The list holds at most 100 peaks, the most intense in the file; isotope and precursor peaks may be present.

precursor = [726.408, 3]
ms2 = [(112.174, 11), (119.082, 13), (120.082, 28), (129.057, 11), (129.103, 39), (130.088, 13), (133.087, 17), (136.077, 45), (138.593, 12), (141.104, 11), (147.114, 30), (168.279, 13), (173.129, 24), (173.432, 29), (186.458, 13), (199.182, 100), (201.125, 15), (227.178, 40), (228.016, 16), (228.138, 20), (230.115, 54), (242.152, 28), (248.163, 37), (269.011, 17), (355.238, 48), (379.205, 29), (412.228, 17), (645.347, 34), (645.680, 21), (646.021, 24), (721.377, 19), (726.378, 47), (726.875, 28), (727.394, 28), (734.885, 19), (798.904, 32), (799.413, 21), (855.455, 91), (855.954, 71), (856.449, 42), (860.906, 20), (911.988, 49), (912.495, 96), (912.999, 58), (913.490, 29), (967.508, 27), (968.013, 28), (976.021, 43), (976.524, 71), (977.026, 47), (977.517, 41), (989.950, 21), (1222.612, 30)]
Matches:
#1 LLQIIERYPEETLSLMTK (probable, 90%)
Modified residues: none
Formula: C98H165N23O30S
Monoisotopic mass: 2176.1813 Da
Intensity explained: 65%
Bonds covered: 7 of 17
Protein: DNA-dependent protein kinase catalytic subunit (PRKDC, P78527)
Position in protein: 3468-3485
Measured neutral mass: 2176.202 Da
Ion assignments: 147.11 -> y1; 248.16 -> y2; 379.21 -> y3; 798.90 -> y13^2+; 855.46 -> y14^2+; 911.99 -> y15^2+; 976.02 -> y16^2+; 227.18 -> b2; 355.24 -> b3; 129.10 -> y1-H2O; 130.09 -> y1-NH3; 967.51 -> y16-NH3^2+; 734.89 -> b12-NH3^2+; 199.18 -> a2; 173.13 -> internal-LS-CO; 201.13 -> internal-LS; 242.15 -> internal-LQ; 136.08 -> imm(Y); 799.41 -> y13^2+ isotope; 855.95 -> y14^2+ isotope; 856.45 -> y14^2+ 2nd isotope; 912.50 -> y15^2+ isotope; 913.00 -> y15^2+ 2nd isotope; 968.01 -> y16-NH3^2+ isotope; 976.52 -> y16^2+ isotope; 977.03 -> y16^2+ 2nd isotope

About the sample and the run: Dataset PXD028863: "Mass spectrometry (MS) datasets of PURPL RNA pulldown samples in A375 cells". The material is from Homo sapiens. The study asks which proteins bind the long noncoding RNA PURPL in melanoma cells. In vitro-transcribed full-length PURPL RNA and a control EGFP RNA were used as baits for RNA pulldown from A375 cell lysate. Bound proteins were identified by LC-MS/MS, and non-specific EGFP binders were subtracted. Conditions of this sample: strain: A375; material: cell lysate; treatment: RNA pulldown bait EGFP RNA (control); extract: RNA pulldown, in-gel trypsin digest. The proteins underwent trypsin digestion. Tandem mass spectra were obtained on Orbitrap Fusion by means of HCD fragmentation.